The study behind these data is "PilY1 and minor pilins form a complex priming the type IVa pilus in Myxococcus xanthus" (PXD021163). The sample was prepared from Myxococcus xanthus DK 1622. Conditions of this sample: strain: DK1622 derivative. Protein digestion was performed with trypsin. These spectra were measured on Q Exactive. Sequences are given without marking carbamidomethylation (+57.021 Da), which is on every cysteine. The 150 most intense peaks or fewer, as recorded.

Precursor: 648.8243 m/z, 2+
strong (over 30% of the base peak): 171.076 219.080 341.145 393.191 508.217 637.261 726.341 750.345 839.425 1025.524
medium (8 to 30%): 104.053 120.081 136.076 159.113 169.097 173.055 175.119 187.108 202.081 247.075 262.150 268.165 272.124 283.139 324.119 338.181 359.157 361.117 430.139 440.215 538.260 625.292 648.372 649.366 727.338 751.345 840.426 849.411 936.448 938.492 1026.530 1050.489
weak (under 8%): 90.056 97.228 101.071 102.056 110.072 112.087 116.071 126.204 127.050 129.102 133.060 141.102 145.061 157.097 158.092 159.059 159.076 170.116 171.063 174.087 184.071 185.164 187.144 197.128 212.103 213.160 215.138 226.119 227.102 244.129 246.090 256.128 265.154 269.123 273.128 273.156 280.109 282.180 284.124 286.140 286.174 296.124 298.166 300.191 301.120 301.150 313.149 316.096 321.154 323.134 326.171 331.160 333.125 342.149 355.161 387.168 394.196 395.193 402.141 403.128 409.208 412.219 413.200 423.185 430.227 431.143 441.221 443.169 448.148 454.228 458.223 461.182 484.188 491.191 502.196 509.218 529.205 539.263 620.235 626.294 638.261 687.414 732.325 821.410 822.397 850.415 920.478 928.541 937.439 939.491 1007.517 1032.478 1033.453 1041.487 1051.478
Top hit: GDVSVLTSAEYR (0.99)
Chemical formula: C55H89N15O21
Calculated monoisotopic mass: 1295.6357 Da
Precursor error: -1.3 ppm
Matched intensity: 48%
From protein: Bacterial surface antigen (D15) domain-containing protein (MXAN_1188, Q1DD26)
Residues: 742-753
Residues whose order the peaks leave open: G1-D2, A9-E10
Annotated peaks:
102.056,immonium E
112.087,immonium R-NH3
136.076,immonium Y
145.061,a2
158.092,y1-NH3
159.076,SA internal
159.113,VS-CO internal
169.097,VS-H2O internal
173.055,b2
175.119,y1
185.164,VL-CO internal
187.108,VS internal
187.144,LT-CO internal
197.128,LT-H2O internal
213.160,VL internal
215.138,LT internal
244.129,a3
268.165,VSV-H2O internal
272.124,b3
273.128,b3 isotope
282.180,SVL-H2O internal
286.174,VSV internal
300.191,SVL internal
321.154,y2-NH3
331.160,a4
338.181,y2
341.145,b4-H2O
342.149,b4-H2O isotope
355.161,y6-NH3++
359.157,b4
430.227,a5
440.215,b5-H2O
441.221,b5-H2O isotope
458.223,b5
538.260,y4
539.263,y4 isotope
625.292,y5
626.294,y5 isotope
726.341,y6
727.338,y6 isotope
821.410,y7-H2O
822.397,y7-NH3
839.425,y7
840.426,y7 isotope
920.478,y8-H2O
938.492,y8
939.491,y8 isotope
1007.517,y9-H2O
1025.524,y9
1026.530,y9 isotope
Further peaks fit a co-eluting peptide: DMNSVIEDMSR/2 at m/z 648.78, with b2 247.075, y2 262.150, b3 361.117, y3 393.191, b4 448.148, y4 508.217, y5 637.261, y6 750.345, y7 849.411, y8 936.448, y9 1050.489